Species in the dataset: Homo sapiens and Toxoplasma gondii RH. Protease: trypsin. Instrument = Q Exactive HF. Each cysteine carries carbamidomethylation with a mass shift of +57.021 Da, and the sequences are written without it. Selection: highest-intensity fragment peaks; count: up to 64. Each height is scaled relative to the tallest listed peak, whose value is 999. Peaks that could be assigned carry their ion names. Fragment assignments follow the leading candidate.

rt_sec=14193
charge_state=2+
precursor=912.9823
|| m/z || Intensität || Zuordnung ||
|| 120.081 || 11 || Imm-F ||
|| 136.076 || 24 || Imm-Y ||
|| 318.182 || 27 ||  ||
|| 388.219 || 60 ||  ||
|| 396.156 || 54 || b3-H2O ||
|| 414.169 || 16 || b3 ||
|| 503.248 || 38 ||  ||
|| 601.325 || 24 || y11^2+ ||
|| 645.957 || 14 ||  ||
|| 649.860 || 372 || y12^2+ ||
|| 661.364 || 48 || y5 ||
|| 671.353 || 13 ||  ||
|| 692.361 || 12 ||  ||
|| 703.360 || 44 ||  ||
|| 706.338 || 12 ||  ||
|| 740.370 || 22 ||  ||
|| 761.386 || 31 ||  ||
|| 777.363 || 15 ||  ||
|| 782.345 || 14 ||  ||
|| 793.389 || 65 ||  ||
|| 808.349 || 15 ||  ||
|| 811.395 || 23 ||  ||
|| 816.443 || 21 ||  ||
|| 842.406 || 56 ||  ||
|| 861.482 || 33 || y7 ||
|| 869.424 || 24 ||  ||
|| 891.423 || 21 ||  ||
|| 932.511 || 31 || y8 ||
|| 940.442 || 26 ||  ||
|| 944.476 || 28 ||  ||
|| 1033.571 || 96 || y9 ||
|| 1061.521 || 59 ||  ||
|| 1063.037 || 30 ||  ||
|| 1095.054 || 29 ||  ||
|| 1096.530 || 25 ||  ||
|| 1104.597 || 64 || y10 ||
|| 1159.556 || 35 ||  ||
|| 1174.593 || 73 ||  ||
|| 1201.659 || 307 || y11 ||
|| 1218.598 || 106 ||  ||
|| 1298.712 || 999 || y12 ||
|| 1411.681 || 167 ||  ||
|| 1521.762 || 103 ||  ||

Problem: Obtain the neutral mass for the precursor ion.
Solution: Multiplying (m/z − 1.00728) by 2 gives a neutral mass of 1823.950 Da.

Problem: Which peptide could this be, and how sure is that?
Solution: YSYLPPATASLPIFER - confident, 99%
Further peaks fit a co-eluting peptide: FGIVEGLMTTVHAM[+15.9949]TANQLTVDGPSK, 3+, precursor 911.79. Ions: b3 318.182, y4 388.219, y5 503.248, y7 703.360, y8 816.443